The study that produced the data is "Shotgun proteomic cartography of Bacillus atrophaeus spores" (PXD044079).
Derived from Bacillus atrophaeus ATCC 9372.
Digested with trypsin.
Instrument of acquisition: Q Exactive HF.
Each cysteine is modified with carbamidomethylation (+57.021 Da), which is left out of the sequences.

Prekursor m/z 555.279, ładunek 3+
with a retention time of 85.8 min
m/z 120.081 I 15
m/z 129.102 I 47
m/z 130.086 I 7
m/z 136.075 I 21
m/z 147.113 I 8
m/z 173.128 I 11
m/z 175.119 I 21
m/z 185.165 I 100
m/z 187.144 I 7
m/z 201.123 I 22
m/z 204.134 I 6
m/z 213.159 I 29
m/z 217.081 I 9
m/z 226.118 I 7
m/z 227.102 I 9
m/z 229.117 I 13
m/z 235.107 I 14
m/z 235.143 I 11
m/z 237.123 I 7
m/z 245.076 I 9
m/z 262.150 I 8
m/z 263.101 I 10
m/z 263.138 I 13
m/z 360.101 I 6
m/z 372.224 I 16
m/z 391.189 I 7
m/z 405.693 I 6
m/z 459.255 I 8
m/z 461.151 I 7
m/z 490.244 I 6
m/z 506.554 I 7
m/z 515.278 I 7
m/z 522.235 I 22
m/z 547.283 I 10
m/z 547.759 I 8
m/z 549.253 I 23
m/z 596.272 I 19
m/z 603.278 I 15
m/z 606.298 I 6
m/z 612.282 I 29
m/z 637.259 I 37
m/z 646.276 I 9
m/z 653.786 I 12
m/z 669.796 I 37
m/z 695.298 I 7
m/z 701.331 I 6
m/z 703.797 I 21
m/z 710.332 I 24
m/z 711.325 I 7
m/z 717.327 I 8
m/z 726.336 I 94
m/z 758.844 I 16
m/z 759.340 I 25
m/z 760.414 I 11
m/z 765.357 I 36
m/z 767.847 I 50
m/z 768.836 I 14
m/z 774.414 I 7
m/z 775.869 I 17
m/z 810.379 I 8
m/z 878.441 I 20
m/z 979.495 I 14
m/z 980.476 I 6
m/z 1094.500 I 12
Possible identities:
1) IVLDEDTLKDMSER (0.99)
Modifications: none; Chemical formula: C69H118N18O27S; Calculated monoisotopic mass: 1662.8135 Da; Bond coverage: 12 of 13; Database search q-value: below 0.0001; Source protein: UDP-N-acetylglucosamine--N-acetylmuramyl-(pentapeptide) pyrophosphoryl-undecaprenol N-acetylglucosamine transferase (murG, A0ABM5LW61); Location: 329-342; Protein's organism: Bacillus atrophaeus; Measured neutral mass: 1662.815 Da; Residues the ladder does not order: S12-E13
Marked peaks:
175.119 → y_1
391.189 → y_3
522.235 → y_4
637.259 → y_5
765.357 → y_6
878.441 → y_7
979.495 → y_8
490.244 → y_8²⁺
1094.500 → y_9
547.759 → y_9²⁺
612.282 → y_10²⁺
669.796 → y_11²⁺
726.336 → y_12²⁺
775.869 → y_13²⁺
213.159 → b_2
603.278 → y_10-H2O²⁺
717.327 → y_12-H2O²⁺
185.165 → a_2
201.123 → internal LD-CO
217.081 → internal DT
229.117 → internal LD
245.076 → internal DE
360.101 → internal DED
461.151 → internal DEDT